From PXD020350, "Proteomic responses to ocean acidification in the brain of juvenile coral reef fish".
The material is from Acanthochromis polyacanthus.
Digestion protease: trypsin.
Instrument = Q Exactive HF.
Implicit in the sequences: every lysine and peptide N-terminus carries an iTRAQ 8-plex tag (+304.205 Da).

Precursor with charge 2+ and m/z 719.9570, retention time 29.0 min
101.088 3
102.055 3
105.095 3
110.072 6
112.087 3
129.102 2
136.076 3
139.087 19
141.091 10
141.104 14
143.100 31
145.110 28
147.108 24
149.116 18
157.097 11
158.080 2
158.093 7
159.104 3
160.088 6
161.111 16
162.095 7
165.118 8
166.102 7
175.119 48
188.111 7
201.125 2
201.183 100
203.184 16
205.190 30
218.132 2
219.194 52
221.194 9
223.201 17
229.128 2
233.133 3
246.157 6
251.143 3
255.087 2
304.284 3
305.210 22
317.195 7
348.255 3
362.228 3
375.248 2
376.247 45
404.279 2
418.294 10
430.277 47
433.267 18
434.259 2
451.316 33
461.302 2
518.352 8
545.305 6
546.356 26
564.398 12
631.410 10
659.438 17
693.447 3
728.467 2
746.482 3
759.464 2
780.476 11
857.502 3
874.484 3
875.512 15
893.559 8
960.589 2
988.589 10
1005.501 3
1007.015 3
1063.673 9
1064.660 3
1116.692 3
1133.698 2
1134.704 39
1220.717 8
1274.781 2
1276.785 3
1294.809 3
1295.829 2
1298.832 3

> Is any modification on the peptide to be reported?
Modifications to report: none.

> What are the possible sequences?
#1 AGLLSELK [confident]

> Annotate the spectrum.
102.055 is immonium E, 305.210 is whole tag, 348.255 is a(1)+, 376.247 is b(1)+, 433.267 is b(2)+, 451.316 is y(1)+, 518.352 is a(3)+, 546.356 is b(3)+, 564.398 is y(2)+, 659.438 is b(4)+, 693.447 is y(3)+, 728.467 is b(5)-H2O+, 746.482 is b(5)+, 780.476 is y(4)+, 857.502 is b(6)-H2O+, 875.512 is b(6)+, 893.559 is y(5)+, 988.589 is b(7)+, 1063.673 is y(7)+

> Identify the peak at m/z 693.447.
m/z 693.447 is due to y(3)+, that is, the last 3 residues (ELK), charge 1+.

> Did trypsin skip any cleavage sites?
Zero.

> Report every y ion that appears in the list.
y1, y2, y3, y4, y5 and y7.